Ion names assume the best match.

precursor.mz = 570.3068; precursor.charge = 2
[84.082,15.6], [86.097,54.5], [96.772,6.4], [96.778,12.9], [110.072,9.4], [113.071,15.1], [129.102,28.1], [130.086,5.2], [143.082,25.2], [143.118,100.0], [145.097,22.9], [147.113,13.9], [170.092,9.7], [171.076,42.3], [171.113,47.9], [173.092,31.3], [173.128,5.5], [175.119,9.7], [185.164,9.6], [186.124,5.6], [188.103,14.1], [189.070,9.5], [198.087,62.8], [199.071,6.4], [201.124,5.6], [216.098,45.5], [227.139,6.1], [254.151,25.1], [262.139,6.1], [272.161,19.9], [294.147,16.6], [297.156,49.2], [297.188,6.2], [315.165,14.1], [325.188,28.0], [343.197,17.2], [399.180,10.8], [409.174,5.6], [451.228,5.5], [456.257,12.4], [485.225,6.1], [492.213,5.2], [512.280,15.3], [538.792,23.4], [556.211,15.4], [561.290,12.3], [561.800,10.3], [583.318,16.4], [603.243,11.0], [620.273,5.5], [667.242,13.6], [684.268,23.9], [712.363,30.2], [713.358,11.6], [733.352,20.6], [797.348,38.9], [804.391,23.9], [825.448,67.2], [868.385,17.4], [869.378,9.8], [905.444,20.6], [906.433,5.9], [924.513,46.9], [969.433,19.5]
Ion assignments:
m/z 84.082: immonium K-17
m/z 86.097: immonium L/I
m/z 110.072: immonium H
m/z 129.102: y1-18
m/z 130.086: y1-17
m/z 147.113: y1
m/z 188.103: a2
m/z 198.087: b2-18
m/z 216.098: b2
m/z 262.139: y2
m/z 297.156: b3-18
m/z 315.165: b3
m/z 451.228: internal IEAH
m/z 512.280: y4
m/z 561.800: precursor-17(2+)
m/z 583.318: y5
m/z 712.363: y6
m/z 825.448: y7
m/z 924.513: y8
Best hit: (+57.02)-GTVIEAHLDK [0.60]

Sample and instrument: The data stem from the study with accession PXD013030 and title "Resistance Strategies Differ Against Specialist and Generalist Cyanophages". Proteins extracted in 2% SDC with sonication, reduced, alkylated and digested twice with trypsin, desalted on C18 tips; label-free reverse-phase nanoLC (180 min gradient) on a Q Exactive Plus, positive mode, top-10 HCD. The sample: organism: Synechococcus; treatment: cyanophage infection. The proteins underwent trypsin digestion. The fragmentation method was HCD.